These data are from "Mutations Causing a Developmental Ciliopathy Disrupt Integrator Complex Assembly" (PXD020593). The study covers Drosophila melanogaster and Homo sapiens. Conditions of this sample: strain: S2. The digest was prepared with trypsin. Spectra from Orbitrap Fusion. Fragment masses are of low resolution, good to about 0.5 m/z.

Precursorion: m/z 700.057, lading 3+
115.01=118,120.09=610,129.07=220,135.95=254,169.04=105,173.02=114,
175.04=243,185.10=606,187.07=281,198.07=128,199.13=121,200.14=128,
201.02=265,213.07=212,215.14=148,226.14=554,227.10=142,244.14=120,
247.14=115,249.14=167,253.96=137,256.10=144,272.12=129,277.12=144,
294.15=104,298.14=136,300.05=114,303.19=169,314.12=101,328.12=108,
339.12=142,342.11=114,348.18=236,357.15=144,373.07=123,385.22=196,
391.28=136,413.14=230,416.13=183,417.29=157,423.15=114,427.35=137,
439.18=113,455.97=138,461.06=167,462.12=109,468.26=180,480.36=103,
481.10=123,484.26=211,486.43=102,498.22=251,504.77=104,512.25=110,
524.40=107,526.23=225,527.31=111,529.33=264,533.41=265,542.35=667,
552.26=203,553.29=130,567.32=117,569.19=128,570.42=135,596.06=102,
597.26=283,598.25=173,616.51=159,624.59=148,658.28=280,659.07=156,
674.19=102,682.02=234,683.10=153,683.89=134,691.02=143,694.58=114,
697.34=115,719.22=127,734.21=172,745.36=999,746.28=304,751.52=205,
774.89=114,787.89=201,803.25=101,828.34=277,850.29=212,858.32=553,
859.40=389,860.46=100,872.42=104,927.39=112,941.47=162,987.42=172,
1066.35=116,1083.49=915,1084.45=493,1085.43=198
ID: LVEALAPSSFPQLSELLQR
Confidence: almost certain
Other contenders: none close
Calculated mass: 2097.1470 Da; Explained intensity: 40%; Cleavages seen: 13 of 18; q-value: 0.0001; Protein: Protein virilizer (vir, Q9W1R5); Location: 1262-1280; Protein's organism: Drosophila melanogaster; Measured neutral mass: 2097.149 Da; Order taken from the database: L1-V2, P7-F10, P11-Q12
Annotated peaks: y_1 (175.04); y_2 (303.19); y_3 (416.13); y_4 (529.33); y_5 (658.28); y_6 (745.36); y_7 (858.32); y_9 (1083.49); y_9++ (542.35); y_13++ (751.52); b_2 (213.07); b_3 (342.11); b_4 (413.14); b_5 (526.23); b_6 (597.26); y_4-NH3 (512.25); a_2 (185.10); a_3 (314.12); Imm-F (120.09); y_6 M+1 (746.28); y_7 M+1 (859.40); y_9 M+1 (1084.45)